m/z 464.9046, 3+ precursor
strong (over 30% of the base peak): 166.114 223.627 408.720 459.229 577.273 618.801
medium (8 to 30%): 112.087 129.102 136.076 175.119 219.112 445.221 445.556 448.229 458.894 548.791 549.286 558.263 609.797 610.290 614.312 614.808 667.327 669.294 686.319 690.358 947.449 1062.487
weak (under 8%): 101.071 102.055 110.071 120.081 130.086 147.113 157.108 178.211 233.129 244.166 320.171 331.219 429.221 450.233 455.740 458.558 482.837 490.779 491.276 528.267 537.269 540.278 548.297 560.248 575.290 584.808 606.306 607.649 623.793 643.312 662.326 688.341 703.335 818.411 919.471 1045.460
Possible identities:
  RYQEIQEDRR (confidence 0.99)
Mods: none | Monoisotopic mass: 1391.6906 Da | Error: +1.0 ppm | Explained intensity: 74% | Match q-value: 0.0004
Annotation: 101.071: imm. Q, 102.055: imm. E, 112.087: imm. R-NH3, 136.076: imm. Y, 157.108: y1-H2O, 166.114: y2++, 175.119: y1, 223.627: y3++, 320.171: b2, 331.219: y2, 408.720: y6++, 429.221: y3-NH3, 448.229: b3, 458.894: prec-H2O+++, 459.229: prec-NH3+++, 528.267: y8-H2O++, 537.269: y8++, 558.263: y4-NH3, 560.248: b4-NH3, 575.290: y4, 577.273: b4, 609.797: b9++, 610.290: y9-NH3++, 618.801: y9++, 686.319: y5-NH3, 690.358: b5, 818.411: b6, 919.471: a7, 947.449: b7, 1045.460: b8-NH3, 1062.487: b8

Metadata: The sample: run type: standard; material: synthetic tryptic peptide pool. These are HCD spectra acquired on Orbitrap Fusion ETD. Source: synthetic peptides.